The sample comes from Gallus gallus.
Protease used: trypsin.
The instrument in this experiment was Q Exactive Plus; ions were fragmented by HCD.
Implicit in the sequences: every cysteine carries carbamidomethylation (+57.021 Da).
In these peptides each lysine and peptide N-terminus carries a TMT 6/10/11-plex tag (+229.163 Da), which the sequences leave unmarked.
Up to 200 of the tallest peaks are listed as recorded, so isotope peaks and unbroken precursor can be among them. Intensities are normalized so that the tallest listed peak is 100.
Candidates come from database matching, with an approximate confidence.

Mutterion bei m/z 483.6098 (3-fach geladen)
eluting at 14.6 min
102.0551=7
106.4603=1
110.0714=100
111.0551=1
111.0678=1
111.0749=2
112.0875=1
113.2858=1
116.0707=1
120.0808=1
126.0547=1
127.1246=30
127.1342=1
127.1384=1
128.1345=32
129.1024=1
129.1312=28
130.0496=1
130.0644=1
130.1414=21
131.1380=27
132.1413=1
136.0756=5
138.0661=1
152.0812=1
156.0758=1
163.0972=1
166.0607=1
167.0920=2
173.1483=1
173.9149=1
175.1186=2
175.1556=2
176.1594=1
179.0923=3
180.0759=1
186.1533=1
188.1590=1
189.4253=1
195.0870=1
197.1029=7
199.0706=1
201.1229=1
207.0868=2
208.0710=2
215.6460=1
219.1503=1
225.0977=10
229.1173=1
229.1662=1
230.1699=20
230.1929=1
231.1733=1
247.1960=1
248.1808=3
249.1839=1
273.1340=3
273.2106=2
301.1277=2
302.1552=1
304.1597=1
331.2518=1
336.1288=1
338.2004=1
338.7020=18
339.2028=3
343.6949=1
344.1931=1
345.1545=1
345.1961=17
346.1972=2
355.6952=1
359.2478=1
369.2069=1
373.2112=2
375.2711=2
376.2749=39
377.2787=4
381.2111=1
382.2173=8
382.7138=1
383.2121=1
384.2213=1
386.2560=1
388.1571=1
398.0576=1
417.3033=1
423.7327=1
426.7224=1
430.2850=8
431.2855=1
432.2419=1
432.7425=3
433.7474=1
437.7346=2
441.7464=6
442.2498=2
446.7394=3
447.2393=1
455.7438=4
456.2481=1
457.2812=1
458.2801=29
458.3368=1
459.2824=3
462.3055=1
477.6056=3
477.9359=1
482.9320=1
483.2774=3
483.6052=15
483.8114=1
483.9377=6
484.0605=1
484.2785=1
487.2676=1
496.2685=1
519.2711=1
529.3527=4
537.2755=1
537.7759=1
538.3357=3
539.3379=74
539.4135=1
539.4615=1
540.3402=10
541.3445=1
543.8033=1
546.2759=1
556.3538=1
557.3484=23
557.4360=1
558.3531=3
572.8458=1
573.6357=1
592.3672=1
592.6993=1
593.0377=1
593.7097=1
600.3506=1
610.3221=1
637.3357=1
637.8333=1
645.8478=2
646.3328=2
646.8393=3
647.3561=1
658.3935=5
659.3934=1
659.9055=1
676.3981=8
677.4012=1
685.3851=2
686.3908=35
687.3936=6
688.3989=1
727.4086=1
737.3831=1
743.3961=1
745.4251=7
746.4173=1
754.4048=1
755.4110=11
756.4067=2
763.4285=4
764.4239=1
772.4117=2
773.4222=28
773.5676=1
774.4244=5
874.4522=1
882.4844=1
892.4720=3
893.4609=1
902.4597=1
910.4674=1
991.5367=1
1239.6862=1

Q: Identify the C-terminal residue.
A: K, that is, lysine.

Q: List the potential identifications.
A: DIVESHYK (99%)

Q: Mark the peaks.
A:
  376.2749 y1
  539.3379 y2
  676.3981 y3
  338.7020 y3++
  763.4285 y4
  382.2173 y4++
  892.4720 y5
  446.7394 y5++
  991.5367 y6
  496.2685 y6++
  345.1961 b1
  458.2801 b2
  557.3484 b3
  686.3908 b4
  773.4222 b5
  455.7438 b6++
  537.2755 b7++
  359.2478 y1-NH3
  745.4251 y4-H2O
  373.2112 y4-H2O++
  874.4522 y5-H2O
  437.7346 y5-H2O++
  487.2676 y6-H2O++
  755.4110 b5-H2O
  430.2850 a2
  529.3527 a3
  658.3935 a4
  477.6056 precursor-H2O+++
  483.6052 precursor+++
  197.1029 internal-SH-CO
  201.1229 internal-VE-CO
  207.0868 internal-SH-H2O
  225.0977 internal-SH
  229.1173 internal-VE
  273.1340 internal-HY-CO
  301.1277 internal-HY
  102.0551 imm E
  110.0714 imm H
  136.0756 imm Y
  230.1699 intact tag
  127.1246 tag reporter
  127.1342 tag reporter
  127.1384 tag reporter
  128.1345 tag reporter
  129.1312 tag reporter
  130.1414 tag reporter
  131.1380 tag reporter
  111.0749 imm H M+1
  132.1413 tag reporter M+1
  231.1733 intact tag M+1
  339.2028 y3++ M+1
  346.1972 b1 M+1
  377.2787 y1 M+1
  431.2855 a2 M+1
  447.2393 y5++ M+1
  456.2481 b6++ M+1
  459.2824 b2 M+1
  477.9359 precursor-H2O+++ M+1
  483.9377 precursor+++ M+1
  537.7759 b7++ M+1
  540.3402 y2 M+1
  541.3445 y2 M+2
  558.3531 b3 M+1
  659.3934 a4 M+1
  677.4012 y3 M+1
  687.3936 b4 M+1
  688.3989 b4 M+2
  774.4244 b5 M+1

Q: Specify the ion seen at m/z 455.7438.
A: Ion b6++ is the peak at m/z 455.7438: the first 6 residues (DIVESH), charge 2+.